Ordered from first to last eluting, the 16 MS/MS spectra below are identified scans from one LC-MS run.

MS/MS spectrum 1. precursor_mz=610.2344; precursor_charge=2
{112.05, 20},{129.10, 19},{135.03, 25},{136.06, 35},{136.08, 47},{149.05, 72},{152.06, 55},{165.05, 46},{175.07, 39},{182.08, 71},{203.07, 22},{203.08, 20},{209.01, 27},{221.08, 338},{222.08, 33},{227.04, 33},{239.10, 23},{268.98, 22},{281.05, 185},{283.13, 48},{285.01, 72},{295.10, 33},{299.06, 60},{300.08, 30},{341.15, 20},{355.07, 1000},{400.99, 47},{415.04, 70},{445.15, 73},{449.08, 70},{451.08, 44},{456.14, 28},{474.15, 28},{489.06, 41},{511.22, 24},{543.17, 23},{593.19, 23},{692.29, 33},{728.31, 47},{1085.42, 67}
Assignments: 182.08 is y1, 283.13 is y2, 728.31 is y7, 203.07 is b2, 300.08 is b3-H2O, 474.15 is b5-H2O, 175.07 is a2, 136.08 is immonium Y
Ranked matches: {"DSDSSPSSSSTY": "90%"}
Precursor neutral mass: 1218.454 Da; Residues whose order the peaks leave open: D1-S2, D3-S5, P6-S10

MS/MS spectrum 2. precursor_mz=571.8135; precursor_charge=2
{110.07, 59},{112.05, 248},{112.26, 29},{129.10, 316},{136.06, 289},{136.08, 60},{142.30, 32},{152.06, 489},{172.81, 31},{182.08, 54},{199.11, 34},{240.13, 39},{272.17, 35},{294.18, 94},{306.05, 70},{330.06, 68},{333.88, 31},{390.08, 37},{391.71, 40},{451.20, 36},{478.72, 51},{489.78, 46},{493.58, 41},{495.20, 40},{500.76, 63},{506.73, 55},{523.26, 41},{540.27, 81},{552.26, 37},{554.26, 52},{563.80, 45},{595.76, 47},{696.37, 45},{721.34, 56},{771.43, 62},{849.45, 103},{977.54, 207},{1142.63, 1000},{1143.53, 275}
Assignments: 294.18 is y2, 849.45 is b7, 977.54 is b8, 240.13 is b2-H2O, 136.08 is immonium Y
Ranked matches: {"KENSYVKKF": "90%"}
Precursor neutral mass: 1141.612 Da; Residues whose order the peaks leave open: K1-K7

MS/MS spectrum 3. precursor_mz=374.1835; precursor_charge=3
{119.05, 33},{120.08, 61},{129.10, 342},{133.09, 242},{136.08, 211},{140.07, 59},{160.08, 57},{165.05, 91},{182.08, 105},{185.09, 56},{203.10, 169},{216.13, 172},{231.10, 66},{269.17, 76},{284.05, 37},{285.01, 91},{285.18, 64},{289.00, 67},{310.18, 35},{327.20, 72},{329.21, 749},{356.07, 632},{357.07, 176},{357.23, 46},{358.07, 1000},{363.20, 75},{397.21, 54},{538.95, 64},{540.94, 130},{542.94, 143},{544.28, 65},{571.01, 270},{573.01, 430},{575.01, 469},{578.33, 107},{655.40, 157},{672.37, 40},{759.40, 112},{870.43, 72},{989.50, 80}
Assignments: 182.08 is y1, 310.18 is y2, 397.21 is y3, 544.28 is y4, 672.37 is y5, 759.40 is y6, 989.50 is y8, 870.43 is y7-H2O, 120.08 is immonium F, 136.08 is immonium Y
Ranked matches: {"MTESKFSKY": "90%"}
Precursor neutral mass: 1119.529 Da; Residues whose order the peaks leave open: T2-E3

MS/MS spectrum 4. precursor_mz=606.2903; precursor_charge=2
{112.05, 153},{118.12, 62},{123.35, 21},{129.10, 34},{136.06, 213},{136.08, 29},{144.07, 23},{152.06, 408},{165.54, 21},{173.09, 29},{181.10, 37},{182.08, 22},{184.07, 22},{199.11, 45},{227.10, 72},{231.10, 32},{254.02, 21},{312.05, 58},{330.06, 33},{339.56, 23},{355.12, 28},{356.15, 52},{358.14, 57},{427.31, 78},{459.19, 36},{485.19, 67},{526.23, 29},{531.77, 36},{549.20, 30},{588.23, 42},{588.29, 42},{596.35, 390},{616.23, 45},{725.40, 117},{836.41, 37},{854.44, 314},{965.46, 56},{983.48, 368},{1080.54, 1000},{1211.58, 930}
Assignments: 596.35 is y6, 725.40 is y7, 854.44 is y8, 983.48 is y9, 1080.54 is y10, 358.14 is b3, 616.23 is b5, 965.46 is y9-H2O, 531.77 is y10-H2O 2+, 588.23 is a5, 199.11 is PE-CO internal, 227.10 is PE internal, 356.15 is PEE internal, 485.19 is PEEE internal
Ranked matches: {"MPEEEPVRGPA": "99%"}
Precursor neutral mass: 1210.566 Da; Residues whose order the peaks leave open: P6-A11

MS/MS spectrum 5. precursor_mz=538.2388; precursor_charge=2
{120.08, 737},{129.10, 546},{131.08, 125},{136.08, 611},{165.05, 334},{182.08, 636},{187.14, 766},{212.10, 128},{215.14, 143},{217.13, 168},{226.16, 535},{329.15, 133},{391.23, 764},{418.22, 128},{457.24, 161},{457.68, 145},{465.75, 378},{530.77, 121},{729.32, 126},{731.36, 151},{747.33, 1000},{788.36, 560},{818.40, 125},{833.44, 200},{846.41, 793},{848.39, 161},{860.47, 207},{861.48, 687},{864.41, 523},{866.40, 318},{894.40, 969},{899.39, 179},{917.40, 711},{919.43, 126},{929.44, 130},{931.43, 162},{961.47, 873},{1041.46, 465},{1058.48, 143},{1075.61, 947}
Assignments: 182.08 is y1, 329.15 is y2, 788.36 is y6, 917.40 is y7, 747.33 is b7, 894.40 is b8, 899.39 is y7-H2O, 729.32 is b7-H2O, 131.08 is a2, 866.40 is a8, 120.08 is immonium F, 136.08 is immonium Y
Ranked matches: {"GTETRSDFY": "99%"}
Precursor neutral mass: 1074.463 Da; Residues whose order the peaks leave open: G1-T2, T4-D7

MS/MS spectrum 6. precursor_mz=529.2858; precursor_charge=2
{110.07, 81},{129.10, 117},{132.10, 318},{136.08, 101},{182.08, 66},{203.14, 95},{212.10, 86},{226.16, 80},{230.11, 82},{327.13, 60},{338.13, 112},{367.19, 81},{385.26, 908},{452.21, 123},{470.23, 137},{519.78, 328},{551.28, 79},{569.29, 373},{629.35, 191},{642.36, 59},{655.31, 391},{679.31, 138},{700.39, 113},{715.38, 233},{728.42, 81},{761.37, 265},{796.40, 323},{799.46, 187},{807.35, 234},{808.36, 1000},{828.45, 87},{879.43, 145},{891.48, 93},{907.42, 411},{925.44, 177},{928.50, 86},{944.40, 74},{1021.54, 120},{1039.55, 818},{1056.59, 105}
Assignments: 132.10 is y1, 385.26 is y3, 715.38 is y6, 828.45 is y7, 230.11 is b2, 212.10 is b2-H2O, 655.31 is b6-H2O
Ranked matches: {"QTITNDPRL": "98%"}
Precursor neutral mass: 1056.557 Da; Residues whose order the peaks leave open: Q1-T2, T4-D6, P7-R8

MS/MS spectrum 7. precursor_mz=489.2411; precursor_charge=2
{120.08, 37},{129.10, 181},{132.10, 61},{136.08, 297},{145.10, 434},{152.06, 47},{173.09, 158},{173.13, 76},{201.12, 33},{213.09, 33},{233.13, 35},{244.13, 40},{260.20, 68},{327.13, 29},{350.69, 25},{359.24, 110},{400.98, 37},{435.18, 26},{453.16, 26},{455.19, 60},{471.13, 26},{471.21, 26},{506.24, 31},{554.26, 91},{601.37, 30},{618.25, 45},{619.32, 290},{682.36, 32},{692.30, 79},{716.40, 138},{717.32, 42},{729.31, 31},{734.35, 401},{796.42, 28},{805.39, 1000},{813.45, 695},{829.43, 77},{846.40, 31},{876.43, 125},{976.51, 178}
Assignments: 132.10 is y1, 359.24 is y3, 619.32 is y5, 734.35 is y6, 805.39 is y7, 876.43 is y8, 173.09 is b2, 244.13 is b3, 717.32 is y6-NH3, 145.10 is a2
Ranked matches: {"TAADMEARL": "99%"}
Precursor neutral mass: 976.468 Da; Residues whose order the peaks leave open: M5-E6, A7-R8

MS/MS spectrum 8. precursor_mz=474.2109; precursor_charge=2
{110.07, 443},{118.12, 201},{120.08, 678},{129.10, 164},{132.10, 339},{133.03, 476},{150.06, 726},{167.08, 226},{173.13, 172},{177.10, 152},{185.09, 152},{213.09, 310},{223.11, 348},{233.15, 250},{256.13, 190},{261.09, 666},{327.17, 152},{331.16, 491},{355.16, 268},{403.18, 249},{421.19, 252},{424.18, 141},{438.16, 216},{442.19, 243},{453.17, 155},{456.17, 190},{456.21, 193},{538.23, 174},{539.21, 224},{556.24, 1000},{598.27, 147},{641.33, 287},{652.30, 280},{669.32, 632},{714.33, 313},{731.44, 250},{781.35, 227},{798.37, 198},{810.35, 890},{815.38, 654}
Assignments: 150.06 is y1, 185.09 is b2, 256.13 is b3, 327.17 is b4, 442.19 is b5, 556.24 is b6, 669.32 is b7, 798.37 is b8, 261.09 is y2-H2O, 167.08 is b2-H2O, 424.18 is b5-H2O, 538.23 is b6-H2O, 539.21 is b6-NH3, 652.30 is b7-NH3, 641.33 is a7, 355.16 is PAAD internal
Ranked matches: {"SPAADNIEM": "98%"}
Precursor neutral mass: 946.407 Da; Residues whose order the peaks leave open: S1-P2

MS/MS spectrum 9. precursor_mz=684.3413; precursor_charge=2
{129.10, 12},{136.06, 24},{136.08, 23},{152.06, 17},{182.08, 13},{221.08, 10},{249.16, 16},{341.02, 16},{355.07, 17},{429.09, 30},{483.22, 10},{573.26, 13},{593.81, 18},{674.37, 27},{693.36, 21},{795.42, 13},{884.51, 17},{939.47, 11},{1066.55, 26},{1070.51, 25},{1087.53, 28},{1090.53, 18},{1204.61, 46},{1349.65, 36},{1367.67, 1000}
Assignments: 182.08 is y1, 795.42 is y6, 1066.55 is y8, 573.26 is b5, 1087.53 is b9, 593.81 is b10 2+, 939.47 is b8-NH3, 1070.51 is b9-NH3, 1367.67 is parent, 136.08 is immonium Y
Ranked matches: {"VSDRDRNLMVY": "90%"}
Precursor neutral mass: 1366.668 Da; Residues whose order the peaks leave open: V1-D3, R4-D5, R6-M9

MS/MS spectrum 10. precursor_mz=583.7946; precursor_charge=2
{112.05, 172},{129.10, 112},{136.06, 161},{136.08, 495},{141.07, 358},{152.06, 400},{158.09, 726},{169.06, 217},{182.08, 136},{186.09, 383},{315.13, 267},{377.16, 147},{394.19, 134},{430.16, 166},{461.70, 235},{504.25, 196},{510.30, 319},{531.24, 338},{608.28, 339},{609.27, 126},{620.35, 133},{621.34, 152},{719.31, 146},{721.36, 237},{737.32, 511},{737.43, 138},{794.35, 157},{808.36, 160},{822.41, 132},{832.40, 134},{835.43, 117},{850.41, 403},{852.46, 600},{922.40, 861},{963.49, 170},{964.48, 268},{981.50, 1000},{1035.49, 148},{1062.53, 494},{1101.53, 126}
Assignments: 510.30 is y4, 737.43 is y6, 852.46 is y7, 981.50 is y8, 186.09 is b2, 315.13 is b3, 430.16 is b4, 794.35 is b7, 922.40 is b8, 461.70 is b8 2+, 1035.49 is b9, 621.34 is y5-NH3, 835.43 is y7-NH3, 963.49 is y8-H2O, 964.48 is y8-NH3, 169.06 is b2-NH3, 158.09 is a2, 394.19 is QHQ internal
Ranked matches: {"NAEDVQHQIL": "99%"}
Precursor neutral mass: 1165.575 Da; Residues whose order the peaks leave open: N1-A2, V5-Q6

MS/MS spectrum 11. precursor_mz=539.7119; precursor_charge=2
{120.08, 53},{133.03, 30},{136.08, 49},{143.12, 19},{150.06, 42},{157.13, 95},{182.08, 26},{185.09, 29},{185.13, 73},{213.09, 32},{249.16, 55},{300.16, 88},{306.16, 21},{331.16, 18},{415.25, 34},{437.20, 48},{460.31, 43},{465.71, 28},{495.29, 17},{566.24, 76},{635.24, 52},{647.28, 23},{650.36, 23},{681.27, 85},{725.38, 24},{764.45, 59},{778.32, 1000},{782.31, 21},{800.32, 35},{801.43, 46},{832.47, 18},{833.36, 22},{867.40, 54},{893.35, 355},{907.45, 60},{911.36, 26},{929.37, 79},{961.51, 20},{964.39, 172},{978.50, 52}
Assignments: 150.06 is y1, 800.32 is b7, 929.37 is b8, 635.24 is b6-H2O, 782.31 is b7-H2O, 911.36 is b8-H2O, 120.08 is immonium F
Ranked matches: {"EVDHGDFEM": "90%"}
Precursor neutral mass: 1077.409 Da; Residues whose order the peaks leave open: E1-F7
Likely co-fragmented peptide: IADPDEMRM [z=2] - 185.13 is b2, 300.16 is b3, 306.16 is y2, 437.20 is y3, 566.24 is y4, 681.27 is y5, 778.32 is y6, 893.35 is y7, 964.39 is y8

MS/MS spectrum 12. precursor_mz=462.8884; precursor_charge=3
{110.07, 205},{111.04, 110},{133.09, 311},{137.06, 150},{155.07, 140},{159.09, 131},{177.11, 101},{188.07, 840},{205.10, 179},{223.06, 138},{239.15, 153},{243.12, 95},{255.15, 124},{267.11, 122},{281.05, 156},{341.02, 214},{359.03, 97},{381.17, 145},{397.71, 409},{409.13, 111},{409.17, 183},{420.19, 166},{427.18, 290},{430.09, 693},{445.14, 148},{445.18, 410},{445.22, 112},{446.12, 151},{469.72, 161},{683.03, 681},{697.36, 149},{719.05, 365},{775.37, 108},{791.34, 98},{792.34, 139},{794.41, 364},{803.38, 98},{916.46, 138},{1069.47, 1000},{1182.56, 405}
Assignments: 205.10 is y1, 267.11 is b2, 420.19 is b7 2+, 469.72 is b8 2+, 1069.47 is b9, 1182.56 is b10, 110.07 is immonium H, 159.09 is immonium W
Ranked matches: {"HEAEESRVMLW": "99%"}
Precursor neutral mass: 1385.643 Da; Residues whose order the peaks leave open: H1-E2, A3-R7

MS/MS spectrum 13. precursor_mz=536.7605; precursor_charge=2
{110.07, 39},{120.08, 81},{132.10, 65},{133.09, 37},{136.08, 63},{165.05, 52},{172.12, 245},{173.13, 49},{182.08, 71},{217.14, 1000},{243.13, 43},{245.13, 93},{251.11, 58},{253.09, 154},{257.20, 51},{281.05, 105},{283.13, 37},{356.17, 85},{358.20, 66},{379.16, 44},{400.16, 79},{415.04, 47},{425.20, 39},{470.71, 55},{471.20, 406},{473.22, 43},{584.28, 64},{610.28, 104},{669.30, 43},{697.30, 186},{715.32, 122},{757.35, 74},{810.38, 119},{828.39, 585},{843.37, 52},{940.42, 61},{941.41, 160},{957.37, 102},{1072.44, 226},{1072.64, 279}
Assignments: 132.10 is y1, 358.20 is y3, 473.22 is y4, 610.28 is y5, 757.35 is y6, 828.39 is y7, 245.13 is b2, 715.32 is b6, 243.13 is y2-H2O, 810.38 is y7-H2O, 217.14 is a2, 253.09 is HD internal, 356.17 is AFH internal, 400.16 is FHD internal, 471.20 is AFHD internal, 110.07 is immonium H, 120.08 is immonium F
Ranked matches: {"MIAFHDPEL": "99%"}
Precursor neutral mass: 1071.506 Da; Residues whose order the peaks leave open: M1-I2, P7-E8

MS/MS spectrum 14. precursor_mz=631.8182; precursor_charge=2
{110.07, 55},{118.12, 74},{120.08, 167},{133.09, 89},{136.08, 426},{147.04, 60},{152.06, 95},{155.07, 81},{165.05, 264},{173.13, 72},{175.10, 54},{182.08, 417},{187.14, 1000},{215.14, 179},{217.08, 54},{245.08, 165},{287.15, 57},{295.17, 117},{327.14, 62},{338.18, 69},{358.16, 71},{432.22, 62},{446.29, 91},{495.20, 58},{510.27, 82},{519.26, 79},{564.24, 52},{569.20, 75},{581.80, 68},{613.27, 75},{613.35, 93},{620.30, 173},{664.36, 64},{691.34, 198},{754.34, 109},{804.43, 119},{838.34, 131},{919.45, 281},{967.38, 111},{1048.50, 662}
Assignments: 182.08 is y1, 295.17 is y2, 432.22 is y3, 519.26 is y4, 620.30 is y5, 691.34 is y6, 804.43 is y7, 919.45 is y8, 1048.50 is y9, 215.14 is b2, 187.14 is a2, 217.08 is ED-CO internal, 245.08 is ED internal, 338.18 is SHL internal, 358.16 is LED internal, 110.07 is immonium H, 136.08 is immonium Y
Ranked matches: {"TLEDIATSHLY": "99%"}
Precursor neutral mass: 1261.622 Da; Residues whose order the peaks leave open: T1-L2

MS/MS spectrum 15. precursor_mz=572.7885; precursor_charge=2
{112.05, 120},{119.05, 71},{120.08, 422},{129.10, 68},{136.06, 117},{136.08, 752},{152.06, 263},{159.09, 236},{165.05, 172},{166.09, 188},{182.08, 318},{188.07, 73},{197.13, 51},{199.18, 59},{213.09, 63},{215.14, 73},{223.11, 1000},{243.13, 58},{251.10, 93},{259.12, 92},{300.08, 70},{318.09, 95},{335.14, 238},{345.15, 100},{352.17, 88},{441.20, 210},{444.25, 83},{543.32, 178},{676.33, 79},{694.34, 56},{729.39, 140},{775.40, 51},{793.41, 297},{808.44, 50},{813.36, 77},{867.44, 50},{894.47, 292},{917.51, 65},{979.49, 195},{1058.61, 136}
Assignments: 166.09 is y1, 352.17 is y2, 894.47 is y7, 251.10 is b2, 694.34 is b6, 793.41 is b7, 979.49 is b8, 676.33 is b6-H2O, 775.40 is b7-H2O, 223.11 is a2, 444.25 is DSKL internal, 120.08 is immonium F, 136.08 is immonium Y, 159.09 is immonium W
Ranked matches: {"SYDSKLVWF": "99%"}
Precursor neutral mass: 1143.562 Da; Residues whose order the peaks leave open: S1-Y2, D3-L6

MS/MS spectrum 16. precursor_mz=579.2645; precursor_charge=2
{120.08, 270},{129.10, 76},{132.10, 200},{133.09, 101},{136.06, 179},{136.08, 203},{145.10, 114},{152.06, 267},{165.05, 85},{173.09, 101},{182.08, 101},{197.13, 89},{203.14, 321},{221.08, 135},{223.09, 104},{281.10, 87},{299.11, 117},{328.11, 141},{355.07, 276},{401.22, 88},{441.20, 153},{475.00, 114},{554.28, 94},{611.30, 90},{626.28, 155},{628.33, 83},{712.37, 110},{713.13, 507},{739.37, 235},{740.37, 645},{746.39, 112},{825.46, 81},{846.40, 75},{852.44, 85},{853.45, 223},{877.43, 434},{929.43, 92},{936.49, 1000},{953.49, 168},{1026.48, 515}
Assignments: 281.10 is y2, 929.43 is y7, 1026.48 is y8, 746.39 is b6, 877.43 is b7, 120.08 is immonium F
Ranked matches: {"MPFKELMMM": "98%"}
Precursor neutral mass: 1156.514 Da; Residues whose order the peaks leave open: F3-L6

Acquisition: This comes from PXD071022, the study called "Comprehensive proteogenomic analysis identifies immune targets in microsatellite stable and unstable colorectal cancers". The sample was prepared from Homo sapiens. Sample conditions: material: primary tumor tissue (rectum); clinical group: rectum adenocarcinoma; extract: HLA class I peptides (W6/32 immunoprecipitation). No protease was used to prepare these peptides. MS used: Orbitrap Ascend.